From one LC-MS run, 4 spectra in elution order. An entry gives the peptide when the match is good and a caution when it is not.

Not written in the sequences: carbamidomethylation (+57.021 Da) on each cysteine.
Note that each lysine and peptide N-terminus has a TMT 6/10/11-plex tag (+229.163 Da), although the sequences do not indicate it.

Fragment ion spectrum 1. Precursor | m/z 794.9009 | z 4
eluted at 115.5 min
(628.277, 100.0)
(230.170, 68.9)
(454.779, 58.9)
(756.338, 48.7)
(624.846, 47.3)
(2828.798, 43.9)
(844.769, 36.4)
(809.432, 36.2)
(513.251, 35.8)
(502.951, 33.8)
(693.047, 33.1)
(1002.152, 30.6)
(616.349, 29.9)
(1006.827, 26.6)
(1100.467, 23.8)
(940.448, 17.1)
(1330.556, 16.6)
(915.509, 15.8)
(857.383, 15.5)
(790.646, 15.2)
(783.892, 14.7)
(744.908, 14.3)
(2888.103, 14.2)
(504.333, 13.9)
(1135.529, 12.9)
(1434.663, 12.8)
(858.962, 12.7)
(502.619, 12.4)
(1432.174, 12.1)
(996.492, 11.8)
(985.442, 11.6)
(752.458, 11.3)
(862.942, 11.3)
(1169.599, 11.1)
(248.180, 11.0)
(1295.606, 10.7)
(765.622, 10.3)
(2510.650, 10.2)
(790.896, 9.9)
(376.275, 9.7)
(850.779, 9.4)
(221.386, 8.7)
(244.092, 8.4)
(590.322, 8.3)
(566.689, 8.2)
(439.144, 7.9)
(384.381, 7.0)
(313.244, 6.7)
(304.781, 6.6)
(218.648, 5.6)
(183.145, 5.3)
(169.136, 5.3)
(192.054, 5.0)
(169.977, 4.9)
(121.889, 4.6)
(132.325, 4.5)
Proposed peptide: D[Dehydrated]GEDQTQDTELVETRPAGDRTFQK
Certainty: toss-up
Close rivals: DGE[Dehydrated]DQTQDTELVETRPAGDRTFQK (long shot)
Positional isomers that this scan does not fully resolve.
Annotation (best match): {"230.170": "cleaved tag", "244.092": "int DQ", "376.275": "y(1)", "454.779": "y(5)²⁺", "502.619": "y(11)³⁺", "504.333": "y(2)", "513.251": "b(3)", "616.349": "y(14)³⁺", "624.846": "y(9)²⁺", "628.277": "b(4)", "693.047": "y(16)³⁺", "744.908": "y(11)-NH3²⁺", "752.458": "y(4)", "756.338": "b(5)", "790.646": "parent-NH3⁴⁺", "790.896": "parent-NH3⁴⁺ M+1", "809.432": "y(12)-NH3²⁺", "857.383": "b(6)", "858.962": "y(13)-NH3²⁺", "915.509": "y(14)-NH3²⁺", "985.442": "b(7)", "1100.467": "b(8)", "1330.556": "b(10)"}

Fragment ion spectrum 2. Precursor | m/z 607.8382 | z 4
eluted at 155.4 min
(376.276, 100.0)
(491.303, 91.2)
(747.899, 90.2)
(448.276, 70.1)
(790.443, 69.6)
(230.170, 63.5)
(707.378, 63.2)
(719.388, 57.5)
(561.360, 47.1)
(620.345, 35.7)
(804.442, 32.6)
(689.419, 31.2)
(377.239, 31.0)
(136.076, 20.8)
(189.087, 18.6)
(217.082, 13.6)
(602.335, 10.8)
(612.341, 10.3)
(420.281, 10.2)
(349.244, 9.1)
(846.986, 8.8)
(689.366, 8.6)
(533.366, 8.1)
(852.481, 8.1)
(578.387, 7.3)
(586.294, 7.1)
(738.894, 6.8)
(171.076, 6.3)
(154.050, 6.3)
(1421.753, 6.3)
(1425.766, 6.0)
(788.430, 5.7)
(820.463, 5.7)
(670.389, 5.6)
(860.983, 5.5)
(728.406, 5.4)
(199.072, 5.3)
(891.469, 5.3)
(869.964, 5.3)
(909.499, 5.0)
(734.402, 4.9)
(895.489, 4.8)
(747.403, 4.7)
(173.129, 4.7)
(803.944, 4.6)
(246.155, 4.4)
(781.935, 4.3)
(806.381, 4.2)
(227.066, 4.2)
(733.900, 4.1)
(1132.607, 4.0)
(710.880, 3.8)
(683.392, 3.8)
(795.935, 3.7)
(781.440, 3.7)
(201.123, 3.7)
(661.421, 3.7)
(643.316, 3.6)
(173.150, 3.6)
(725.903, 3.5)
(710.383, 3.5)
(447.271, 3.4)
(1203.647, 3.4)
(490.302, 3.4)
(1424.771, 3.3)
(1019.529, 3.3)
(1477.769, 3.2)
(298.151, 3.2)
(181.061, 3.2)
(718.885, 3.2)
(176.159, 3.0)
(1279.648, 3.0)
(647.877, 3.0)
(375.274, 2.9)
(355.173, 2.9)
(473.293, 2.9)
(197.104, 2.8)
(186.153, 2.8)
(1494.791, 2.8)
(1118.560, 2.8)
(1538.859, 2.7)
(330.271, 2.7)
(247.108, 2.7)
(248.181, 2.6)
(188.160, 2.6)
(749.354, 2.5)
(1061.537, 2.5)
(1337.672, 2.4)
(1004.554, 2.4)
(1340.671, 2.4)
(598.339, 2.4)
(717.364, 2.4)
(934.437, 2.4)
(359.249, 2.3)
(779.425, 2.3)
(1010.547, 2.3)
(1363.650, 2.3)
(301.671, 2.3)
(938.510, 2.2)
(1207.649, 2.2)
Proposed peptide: FAIQYGTGRVDGILSEDK as its M+1 isotope
Certainty: near certain
Annotation: {"136.076": "imm(Y)", "173.129": "int LS-CO", "189.087": "int SE-CO", "199.072": "int SE-H2O", "201.123": "int LS", "217.082": "int SE", "230.170": "cleaved tag", "246.155": "y(2)²⁺", "301.671": "y(3)-H2O²⁺", "349.244": "a(1)", "359.249": "y(1)-NH3", "376.276": "y(1)", "377.239": "b(1)", "420.281": "a(2)", "448.276": "b(2)", "473.293": "y(2)-H2O", "491.303": "y(2)", "533.366": "a(3)", "561.360": "b(3)", "602.335": "y(3)-H2O", "612.341": "b(9)²⁺", "620.345": "y(3)", "661.421": "a(4)", "689.366": "y(4)-H2O", "689.419": "b(4)", "707.378": "y(4)", "710.383": "b(11)-H2O²⁺", "710.880": "b(11)-NH3²⁺", "719.388": "b(11)²⁺", "738.894": "b(12)-H2O²⁺", "747.899": "b(12)²⁺", "779.425": "y(13)-H2O²⁺", "788.430": "y(13)²⁺", "795.935": "b(13)-NH3²⁺", "804.442": "b(13)²⁺", "820.463": "y(5)", "852.481": "b(5)", "860.983": "b(14)²⁺", "869.964": "y(14)²⁺", "895.489": "b(15)-H2O²⁺", "909.499": "b(6)", "1010.547": "b(7)", "1477.769": "b(12)-NH3", "1494.791": "b(12)"}

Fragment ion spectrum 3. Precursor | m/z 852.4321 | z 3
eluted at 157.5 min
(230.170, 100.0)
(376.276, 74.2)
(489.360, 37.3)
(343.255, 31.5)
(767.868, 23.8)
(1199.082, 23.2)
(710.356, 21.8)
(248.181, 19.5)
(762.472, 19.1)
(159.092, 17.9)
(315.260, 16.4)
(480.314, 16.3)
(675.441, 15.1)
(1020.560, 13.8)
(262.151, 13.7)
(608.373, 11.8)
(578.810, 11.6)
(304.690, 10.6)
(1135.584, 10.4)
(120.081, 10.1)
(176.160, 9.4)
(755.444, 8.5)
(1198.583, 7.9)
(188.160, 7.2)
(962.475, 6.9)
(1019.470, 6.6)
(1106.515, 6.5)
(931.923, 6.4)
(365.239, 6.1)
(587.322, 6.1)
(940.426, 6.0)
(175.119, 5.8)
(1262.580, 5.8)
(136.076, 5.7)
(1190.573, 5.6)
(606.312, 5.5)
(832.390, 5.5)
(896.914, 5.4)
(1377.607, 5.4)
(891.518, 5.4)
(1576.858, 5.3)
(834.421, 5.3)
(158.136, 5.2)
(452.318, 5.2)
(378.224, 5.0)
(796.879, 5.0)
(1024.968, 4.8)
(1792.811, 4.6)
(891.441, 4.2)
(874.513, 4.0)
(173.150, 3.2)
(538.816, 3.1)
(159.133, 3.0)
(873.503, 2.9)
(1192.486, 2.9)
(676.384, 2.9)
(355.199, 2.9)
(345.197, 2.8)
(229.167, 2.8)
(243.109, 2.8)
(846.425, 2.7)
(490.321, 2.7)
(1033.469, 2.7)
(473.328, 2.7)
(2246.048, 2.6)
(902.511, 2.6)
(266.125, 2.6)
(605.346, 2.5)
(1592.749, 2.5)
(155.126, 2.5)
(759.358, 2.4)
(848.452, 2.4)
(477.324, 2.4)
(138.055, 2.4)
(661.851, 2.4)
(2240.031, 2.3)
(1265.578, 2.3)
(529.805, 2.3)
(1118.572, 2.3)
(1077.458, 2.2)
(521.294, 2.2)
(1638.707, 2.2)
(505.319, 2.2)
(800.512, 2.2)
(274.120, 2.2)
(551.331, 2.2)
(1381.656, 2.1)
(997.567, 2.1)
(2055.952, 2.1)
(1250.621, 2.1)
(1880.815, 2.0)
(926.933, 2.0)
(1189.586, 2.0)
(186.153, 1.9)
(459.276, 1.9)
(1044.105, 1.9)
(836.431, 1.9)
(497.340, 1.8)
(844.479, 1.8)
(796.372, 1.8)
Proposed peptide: LHQFFRDMDDEESWIK as its M+1 isotope
Certainty: near certain
Annotation: {"120.081": "imm(F)", "159.092": "imm(W)", "230.170": "cleaved tag", "266.125": "int HQ", "274.120": "int SW", "304.690": "b(3)²⁺", "315.260": "a(1)", "343.255": "b(1)", "376.276": "y(1)", "378.224": "b(4)²⁺", "452.318": "a(2)", "480.314": "b(2)", "489.360": "y(2)", "521.294": "b(6)-NH3²⁺", "529.805": "b(6)²⁺", "578.810": "b(7)-NH3²⁺", "587.322": "b(7)²⁺", "608.373": "b(3)", "675.441": "y(3)", "710.356": "b(9)²⁺", "755.444": "b(4)", "759.358": "b(10)-NH3²⁺", "762.472": "y(4)", "767.868": "b(10)²⁺", "832.390": "b(11)²⁺", "846.425": "parent-NH3³⁺", "873.503": "y(5)-H2O", "874.513": "a(5)", "891.518": "y(5)", "896.914": "b(12)²⁺", "902.511": "b(5)", "931.923": "b(13)-NH3²⁺", "940.426": "b(13)²⁺", "1020.560": "y(6)", "1033.469": "b(14)²⁺", "1106.515": "y(15)²⁺", "1135.584": "y(7)", "1250.621": "y(8)", "1381.656": "y(9)", "1792.811": "b(12)"}

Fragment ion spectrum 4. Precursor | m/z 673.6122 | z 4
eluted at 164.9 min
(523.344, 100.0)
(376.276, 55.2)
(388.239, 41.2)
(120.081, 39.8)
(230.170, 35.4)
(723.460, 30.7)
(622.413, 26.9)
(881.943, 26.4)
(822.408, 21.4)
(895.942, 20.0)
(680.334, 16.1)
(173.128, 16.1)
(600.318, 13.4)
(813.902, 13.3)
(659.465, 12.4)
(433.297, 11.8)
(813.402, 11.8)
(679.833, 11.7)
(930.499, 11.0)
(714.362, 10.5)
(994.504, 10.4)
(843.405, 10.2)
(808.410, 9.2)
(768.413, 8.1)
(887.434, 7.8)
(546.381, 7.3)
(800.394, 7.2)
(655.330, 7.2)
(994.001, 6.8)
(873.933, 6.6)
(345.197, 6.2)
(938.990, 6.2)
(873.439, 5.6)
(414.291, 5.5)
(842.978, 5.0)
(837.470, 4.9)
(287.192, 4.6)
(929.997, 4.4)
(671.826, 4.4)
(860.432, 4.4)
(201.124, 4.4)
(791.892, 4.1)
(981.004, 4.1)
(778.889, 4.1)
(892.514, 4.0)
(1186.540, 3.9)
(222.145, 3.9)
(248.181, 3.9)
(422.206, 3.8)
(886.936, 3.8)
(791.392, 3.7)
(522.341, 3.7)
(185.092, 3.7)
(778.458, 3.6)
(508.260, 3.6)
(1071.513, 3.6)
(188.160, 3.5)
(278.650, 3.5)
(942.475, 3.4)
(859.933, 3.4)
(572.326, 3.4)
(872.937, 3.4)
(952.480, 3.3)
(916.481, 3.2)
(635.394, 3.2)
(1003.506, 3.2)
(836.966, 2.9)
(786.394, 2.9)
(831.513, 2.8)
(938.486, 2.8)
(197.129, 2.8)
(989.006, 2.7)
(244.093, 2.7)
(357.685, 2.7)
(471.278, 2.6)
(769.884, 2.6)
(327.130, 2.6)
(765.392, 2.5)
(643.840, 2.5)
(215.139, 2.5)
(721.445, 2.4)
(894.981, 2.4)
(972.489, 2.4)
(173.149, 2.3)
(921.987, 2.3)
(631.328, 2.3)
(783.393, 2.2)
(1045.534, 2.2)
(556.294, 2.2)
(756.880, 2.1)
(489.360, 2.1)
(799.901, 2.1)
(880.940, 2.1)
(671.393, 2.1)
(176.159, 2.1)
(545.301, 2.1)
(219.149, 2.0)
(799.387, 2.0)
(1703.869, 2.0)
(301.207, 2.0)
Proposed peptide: GM[Oxidation]TENEVEDRLTSFITVFK as its M+1 isotope
Certainty: likely
Annotation: {"120.081": "imm(F)", "230.170": "cleaved tag", "287.192": "b(1)", "376.276": "y(1)", "471.278": "b(3)-CH4SO", "523.344": "y(2)", "600.318": "b(4)-CH4SO", "622.413": "y(3)", "714.362": "b(5)-CH4SO", "723.460": "y(4)", "778.458": "y(11)²⁺", "842.978": "y(12)²⁺", "843.405": "b(6)-CH4SO", "892.514": "y(13)²⁺", "942.475": "b(7)-CH4SO", "1071.513": "b(8)-CH4SO", "1186.540": "b(9)-CH4SO"}

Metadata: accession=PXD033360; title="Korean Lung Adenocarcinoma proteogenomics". The sample was prepared from Homo sapiens. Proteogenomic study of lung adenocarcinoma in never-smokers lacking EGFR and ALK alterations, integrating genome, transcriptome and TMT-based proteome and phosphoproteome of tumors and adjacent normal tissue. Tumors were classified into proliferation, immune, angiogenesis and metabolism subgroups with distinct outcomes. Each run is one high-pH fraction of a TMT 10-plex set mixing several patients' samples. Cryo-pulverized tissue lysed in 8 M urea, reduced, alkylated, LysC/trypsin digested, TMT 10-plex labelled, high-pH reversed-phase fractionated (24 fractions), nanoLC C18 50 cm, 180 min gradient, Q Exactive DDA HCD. Sample conditions: material: lung tissue; clinical group: never-smoker lung adenocarcinoma without EGFR or ALK alteration; extract: tryptic peptides, high-pH reversed-phase fraction, global proteome; fraction: 8. Enzymatic digestion was performed using trypsin. Mass spectrometer Q Exactive, fragmentation HCD.